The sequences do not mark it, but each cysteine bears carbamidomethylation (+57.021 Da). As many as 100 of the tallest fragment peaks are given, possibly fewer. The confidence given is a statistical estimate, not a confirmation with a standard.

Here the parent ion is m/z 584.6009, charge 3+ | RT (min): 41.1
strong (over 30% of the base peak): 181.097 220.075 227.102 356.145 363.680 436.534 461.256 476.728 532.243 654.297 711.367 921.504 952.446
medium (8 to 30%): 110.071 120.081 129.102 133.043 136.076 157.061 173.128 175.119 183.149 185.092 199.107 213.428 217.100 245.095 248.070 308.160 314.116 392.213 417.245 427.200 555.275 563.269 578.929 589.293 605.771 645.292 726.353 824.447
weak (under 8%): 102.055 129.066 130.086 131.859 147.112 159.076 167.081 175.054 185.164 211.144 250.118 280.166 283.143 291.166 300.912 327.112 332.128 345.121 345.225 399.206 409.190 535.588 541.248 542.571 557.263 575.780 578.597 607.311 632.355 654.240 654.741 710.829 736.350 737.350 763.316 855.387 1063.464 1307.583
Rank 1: M[Oxidation]PSIPEEPEHGDLER (secure, 99%)
Mods: oxidation on M1 | Chemical formula: C73H114N20O28S | Monoisotopic mass: 1750.7832 Da | Matched intensity: 56% | Bond coverage: 12 of 14 | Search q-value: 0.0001 | Protein match: Striated muscle-specific serine/threonine-protein kinase (Speg, Q62407) | Taxon: Mus musculus | Order not shown by the fragments: G11-D12, L13-E14
Assignments:
102.06,imm E
110.07,imm H
167.08,int. PS-H2O
175.12,y1
181.10,b2-CH4SO
183.15,int. IP-CO
185.09,int. PS
199.11,int. PE-CO
211.14,int. IP
217.10,a2
227.10,int. PE
245.10,b2
314.12,b3-H2O
332.13,b3
356.15,int. PEE
363.68,y6++
417.25,y3
427.20,b4-H2O
476.73,y8++
532.24,y9-H2O++
535.59,y14+++
541.25,y9++
563.27,precursor-CH4SO+++
578.60,precursor-H2O+++
578.93,precursor-NH3+++
589.29,y5
605.77,y10++
607.31,b6-CH4SO
645.29,y11-H2O++
654.30,y11++
726.35,y6
736.35,b7-CH4SO
855.39,y7
952.45,y8
1307.58,y11
Probably co-isolated: CSPIGVYTSGK/2 at m/z 584.79, with y1 147.11, b2 248.07, y3 291.17, b3 345.12, y4 392.21, y5 555.28, y7 711.37, y8 824.45, y9 921.50

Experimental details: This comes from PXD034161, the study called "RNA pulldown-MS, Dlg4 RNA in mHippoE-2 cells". This sample is of Mus musculus origin. Sample details: strain: mHippoE-2; material: hippocampal cell line lysate; extract: RNA pulldown, streptavidin-agarose, biotin elution. Proteolysis: trypsin. Mass spectrometer: Q Exactive HF.